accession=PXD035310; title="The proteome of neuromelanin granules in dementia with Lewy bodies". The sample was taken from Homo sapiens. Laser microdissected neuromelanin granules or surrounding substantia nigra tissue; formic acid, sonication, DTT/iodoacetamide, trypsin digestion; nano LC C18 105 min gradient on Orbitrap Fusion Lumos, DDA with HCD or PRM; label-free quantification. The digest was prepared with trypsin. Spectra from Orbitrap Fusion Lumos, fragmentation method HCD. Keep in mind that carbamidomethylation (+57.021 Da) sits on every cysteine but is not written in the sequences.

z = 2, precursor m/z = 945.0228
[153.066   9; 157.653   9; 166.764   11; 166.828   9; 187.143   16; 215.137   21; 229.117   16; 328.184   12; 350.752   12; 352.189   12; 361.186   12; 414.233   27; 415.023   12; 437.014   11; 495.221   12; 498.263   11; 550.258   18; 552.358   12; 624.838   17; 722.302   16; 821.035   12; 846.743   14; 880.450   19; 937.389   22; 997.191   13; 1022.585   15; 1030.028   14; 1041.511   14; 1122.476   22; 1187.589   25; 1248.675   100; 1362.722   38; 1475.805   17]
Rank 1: unassigned
Precursor neutral mass: 1888.031 Da